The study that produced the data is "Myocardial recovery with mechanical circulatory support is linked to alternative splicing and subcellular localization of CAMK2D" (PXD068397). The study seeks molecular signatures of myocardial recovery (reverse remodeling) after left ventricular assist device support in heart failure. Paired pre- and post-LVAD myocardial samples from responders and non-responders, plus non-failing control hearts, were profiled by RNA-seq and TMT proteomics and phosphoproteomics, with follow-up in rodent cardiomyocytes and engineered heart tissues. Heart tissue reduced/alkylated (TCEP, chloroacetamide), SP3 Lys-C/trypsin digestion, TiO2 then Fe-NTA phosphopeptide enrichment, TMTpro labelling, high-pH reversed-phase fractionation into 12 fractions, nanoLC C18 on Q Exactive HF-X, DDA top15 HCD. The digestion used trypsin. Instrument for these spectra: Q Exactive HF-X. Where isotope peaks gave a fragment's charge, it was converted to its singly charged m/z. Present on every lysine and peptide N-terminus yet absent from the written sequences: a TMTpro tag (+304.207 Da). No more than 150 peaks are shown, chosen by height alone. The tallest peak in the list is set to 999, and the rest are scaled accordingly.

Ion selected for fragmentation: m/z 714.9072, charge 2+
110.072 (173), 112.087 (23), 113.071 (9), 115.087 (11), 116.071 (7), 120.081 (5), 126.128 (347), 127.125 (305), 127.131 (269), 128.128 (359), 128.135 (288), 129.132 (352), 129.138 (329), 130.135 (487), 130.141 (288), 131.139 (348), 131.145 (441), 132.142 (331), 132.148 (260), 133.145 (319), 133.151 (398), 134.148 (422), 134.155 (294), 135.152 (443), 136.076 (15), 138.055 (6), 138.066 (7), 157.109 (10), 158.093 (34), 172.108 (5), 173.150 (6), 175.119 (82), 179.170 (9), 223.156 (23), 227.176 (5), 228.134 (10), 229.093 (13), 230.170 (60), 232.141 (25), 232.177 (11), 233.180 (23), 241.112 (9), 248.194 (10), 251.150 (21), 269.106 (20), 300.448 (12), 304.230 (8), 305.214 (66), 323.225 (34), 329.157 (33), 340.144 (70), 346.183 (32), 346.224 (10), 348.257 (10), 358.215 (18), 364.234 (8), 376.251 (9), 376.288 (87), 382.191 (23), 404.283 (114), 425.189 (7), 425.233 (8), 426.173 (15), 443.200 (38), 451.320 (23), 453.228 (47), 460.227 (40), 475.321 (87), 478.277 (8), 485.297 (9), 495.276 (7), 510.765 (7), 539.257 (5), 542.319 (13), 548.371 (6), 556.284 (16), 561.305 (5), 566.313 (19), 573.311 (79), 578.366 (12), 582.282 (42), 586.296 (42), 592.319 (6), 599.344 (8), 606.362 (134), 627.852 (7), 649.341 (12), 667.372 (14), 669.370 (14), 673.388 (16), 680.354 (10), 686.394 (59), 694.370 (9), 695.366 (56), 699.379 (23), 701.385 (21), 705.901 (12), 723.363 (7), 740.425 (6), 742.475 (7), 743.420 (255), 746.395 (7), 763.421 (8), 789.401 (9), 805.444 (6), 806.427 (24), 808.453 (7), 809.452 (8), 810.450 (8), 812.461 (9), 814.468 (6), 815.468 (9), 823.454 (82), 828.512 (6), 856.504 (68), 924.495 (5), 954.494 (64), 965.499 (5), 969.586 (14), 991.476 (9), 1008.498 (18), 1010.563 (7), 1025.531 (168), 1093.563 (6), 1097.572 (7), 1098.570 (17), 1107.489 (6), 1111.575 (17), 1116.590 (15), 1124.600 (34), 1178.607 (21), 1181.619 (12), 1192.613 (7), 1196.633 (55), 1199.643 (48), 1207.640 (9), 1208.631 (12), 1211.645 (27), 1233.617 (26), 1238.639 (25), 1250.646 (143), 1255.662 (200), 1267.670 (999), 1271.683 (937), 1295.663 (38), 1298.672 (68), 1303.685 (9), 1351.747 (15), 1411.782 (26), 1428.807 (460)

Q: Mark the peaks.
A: y1 175.12, y2 232.14, y3 346.18, y4 460.23, y5 573.31, y6 686.39, y7 823.45, y8 954.49, y9 1025.53, b1 404.28, b2 475.32, b3 606.36, b4 743.42, b5 856.50, b6 969.59, b6^2 485.30, b7^2 542.32, b8^2 599.34, b9^2 627.85, y1-H2O 157.11, y1-NH3 158.09, y3-NH3 329.16, y4-NH3 443.20, y5-NH3 556.28, y6-NH3 669.37, y7-NH3 806.43, y9-NH3 1008.50, a1 376.29, a3 578.37, a5 828.51, prec-H2O^2 705.90, prec 1428.81, internal-AMH 340.14, internal-HIL 364.23, internal-MHI 382.19, internal-AMHI 453.23, internal-HILN 478.28, internal-MHIL 495.28, imm H 110.07, imm R-NH3 112.09, cleaved tag 305.21, tag reporter 126.13, tag reporter 127.13, tag reporter 127.13, tag reporter 128.13, tag reporter 128.14, tag reporter 129.13, tag reporter 129.14, tag reporter 130.14, tag reporter 130.14, tag reporter 131.14, tag reporter 131.15, tag reporter 132.14, tag reporter 132.15, tag reporter 133.15, tag reporter 133.15, tag reporter 134.15, tag reporter 134.16, tag reporter 135.15

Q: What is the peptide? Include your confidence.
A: VAMHILNNGR (near certain, 99%)

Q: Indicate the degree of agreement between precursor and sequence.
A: Error +0.5 ppm vs. calculated m/z 714.9069.

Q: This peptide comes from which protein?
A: Very long-chain specific acyl-CoA dehydrogenase, mitochondrial (ACADVL, P49748), residues 332 to 341.

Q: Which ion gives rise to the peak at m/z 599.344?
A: m/z 599.344 = b8^2; the first 8 residues (VAMHILNN), charge 2+.

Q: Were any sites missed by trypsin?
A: Count: 0.